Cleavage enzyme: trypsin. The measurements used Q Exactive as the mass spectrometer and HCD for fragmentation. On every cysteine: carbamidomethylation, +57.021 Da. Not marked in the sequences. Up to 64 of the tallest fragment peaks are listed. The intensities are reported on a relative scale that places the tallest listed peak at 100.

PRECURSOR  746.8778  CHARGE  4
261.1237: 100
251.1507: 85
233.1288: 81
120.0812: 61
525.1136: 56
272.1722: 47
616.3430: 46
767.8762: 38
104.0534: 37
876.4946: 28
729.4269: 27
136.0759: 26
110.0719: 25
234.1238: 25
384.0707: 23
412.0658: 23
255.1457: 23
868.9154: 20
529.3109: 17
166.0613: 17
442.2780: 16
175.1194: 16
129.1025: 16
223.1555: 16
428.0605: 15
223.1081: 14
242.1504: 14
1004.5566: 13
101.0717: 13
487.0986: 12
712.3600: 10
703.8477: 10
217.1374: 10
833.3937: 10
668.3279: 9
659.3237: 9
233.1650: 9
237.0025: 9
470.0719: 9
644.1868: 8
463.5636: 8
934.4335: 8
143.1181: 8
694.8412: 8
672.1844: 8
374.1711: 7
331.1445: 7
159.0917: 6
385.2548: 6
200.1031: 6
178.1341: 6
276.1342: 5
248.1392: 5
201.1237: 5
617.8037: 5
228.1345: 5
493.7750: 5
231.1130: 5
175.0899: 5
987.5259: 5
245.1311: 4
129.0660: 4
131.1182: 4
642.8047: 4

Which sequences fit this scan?
LHPDRVAMQDATAQMAMLQFISSGLPR
Est. probability: 0.99

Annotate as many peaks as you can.
251.1507 -> b2+, 120.0812 -> Imm-F, 272.1722 -> y2+, 616.3430 -> y6+, 767.8762 -> b14++, 104.0534 -> Imm-M, 876.4946 -> y8+, 729.4269 -> y7+, 110.0719 -> Imm-H, 255.1457 -> y2-NH3+, 868.9154 -> b16++, 529.3109 -> y5+, 442.2780 -> y4+, 175.1194 -> y1+, 223.1555 -> a2+, 242.1504 -> internal LQ, 1004.5566 -> y9+, 101.0717 -> Imm-Q, 703.8477 -> b13++, 217.1374 -> internal ML-CO, 833.3937 -> b15++, 668.3279 -> b12++, 659.3237 -> b12-H2O++, 934.4335 -> b17++, 694.8412 -> b13-H2O++, 331.1445 -> internal AMQ, 385.2548 -> y3+, 200.1031 -> internal AQ, 276.1342 -> internal QF, 248.1392 -> internal QF-CO, 201.1237 -> internal IS, 617.8037 -> b11++, 493.7750 -> y9-H2O++, 987.5259 -> y9-NH3+, 245.1311 -> internal ML